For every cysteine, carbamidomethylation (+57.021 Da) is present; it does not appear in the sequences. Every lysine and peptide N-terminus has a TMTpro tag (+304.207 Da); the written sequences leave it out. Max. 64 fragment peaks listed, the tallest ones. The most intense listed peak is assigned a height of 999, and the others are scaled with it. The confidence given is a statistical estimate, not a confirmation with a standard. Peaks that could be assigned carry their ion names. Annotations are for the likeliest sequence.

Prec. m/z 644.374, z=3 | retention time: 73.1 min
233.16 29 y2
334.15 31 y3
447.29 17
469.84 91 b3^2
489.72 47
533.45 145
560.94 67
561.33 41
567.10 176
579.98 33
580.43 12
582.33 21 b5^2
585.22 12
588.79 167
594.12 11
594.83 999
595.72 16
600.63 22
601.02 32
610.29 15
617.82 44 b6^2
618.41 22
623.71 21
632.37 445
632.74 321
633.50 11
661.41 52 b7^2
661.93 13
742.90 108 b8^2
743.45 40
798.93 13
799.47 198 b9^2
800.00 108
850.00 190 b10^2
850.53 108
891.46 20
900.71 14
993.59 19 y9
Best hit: SNKPQASYLTTL, 0.99
Mods: only the fixed ones | Elemental formula: C74[13C]14H145N17[15N]4O26 | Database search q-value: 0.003 | Source protein: Aminopeptidase N (KY5_7107c, A0A291QL00) | Organism: Streptomyces formicae | Measured neutral mass: 1930.100 Da | Specificity: one end was not made by the enzyme

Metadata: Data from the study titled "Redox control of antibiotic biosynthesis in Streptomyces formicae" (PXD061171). In terms of species, the sample is from Streptomyces formicae. Recorded for this sample: material: whole-cell biomass; medium: SFM agar; time: 5 days growth. Digested with trypsin. Data were collected with CID fragmentation on Orbitrap Eclipse. Fragments were measured at unit resolution, so match them within 0.5 m/z.